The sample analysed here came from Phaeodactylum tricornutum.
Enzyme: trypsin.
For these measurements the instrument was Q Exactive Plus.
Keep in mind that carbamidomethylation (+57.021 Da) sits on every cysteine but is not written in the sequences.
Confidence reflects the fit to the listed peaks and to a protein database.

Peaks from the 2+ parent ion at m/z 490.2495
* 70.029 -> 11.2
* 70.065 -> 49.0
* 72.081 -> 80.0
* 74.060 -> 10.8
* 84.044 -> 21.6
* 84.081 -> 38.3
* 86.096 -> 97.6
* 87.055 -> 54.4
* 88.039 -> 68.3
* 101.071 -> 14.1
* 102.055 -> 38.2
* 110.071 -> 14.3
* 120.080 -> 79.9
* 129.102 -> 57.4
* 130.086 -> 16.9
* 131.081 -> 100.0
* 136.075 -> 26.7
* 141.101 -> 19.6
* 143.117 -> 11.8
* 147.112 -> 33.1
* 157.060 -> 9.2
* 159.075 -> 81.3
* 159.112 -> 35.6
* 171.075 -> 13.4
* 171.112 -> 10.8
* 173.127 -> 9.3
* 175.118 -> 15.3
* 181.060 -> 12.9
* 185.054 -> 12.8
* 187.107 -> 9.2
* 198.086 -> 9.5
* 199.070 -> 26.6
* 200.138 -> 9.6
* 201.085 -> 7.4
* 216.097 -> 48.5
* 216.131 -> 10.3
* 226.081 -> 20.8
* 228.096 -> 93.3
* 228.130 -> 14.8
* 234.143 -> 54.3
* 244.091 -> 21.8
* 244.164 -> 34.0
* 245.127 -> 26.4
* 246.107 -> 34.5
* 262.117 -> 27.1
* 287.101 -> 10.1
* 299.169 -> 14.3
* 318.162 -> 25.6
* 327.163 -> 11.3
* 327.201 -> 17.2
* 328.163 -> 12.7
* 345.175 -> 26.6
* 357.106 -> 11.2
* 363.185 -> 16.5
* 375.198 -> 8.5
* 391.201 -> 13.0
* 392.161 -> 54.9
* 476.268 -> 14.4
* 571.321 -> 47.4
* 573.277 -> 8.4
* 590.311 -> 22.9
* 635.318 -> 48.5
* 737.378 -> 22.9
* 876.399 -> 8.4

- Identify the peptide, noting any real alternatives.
  SASVPFM(ox)PK (0.99)

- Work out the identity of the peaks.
  immonium P = 70.065; immonium V = 72.081; immonium K-NH3 = 84.081; immonium F = 120.080; y1-H2O = 129.102; y1-NH3 = 130.086; a2 = 131.081; y1 = 147.112; b2 = 159.075; b3-H2O = 228.096; y2 = 244.164; b3 = 246.107; y5^2 = 318.162; b4-H2O = 327.163; y3-CH4SO = 327.201; b4 = 345.175; y3 = 391.201; int PFM(ox) = 392.161; y5-CH4SO = 571.321; y5 = 635.318

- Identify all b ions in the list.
  b2, b3 and b4.

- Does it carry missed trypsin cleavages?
  None were missed.

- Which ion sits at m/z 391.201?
  For m/z 391.201, the assignment is y3: the last 3 residues (MPK), charge 1+.

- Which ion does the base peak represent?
  At m/z 131.081 the ion is a2, which denotes the first 2 residues (SA), charge 1+, minus CO.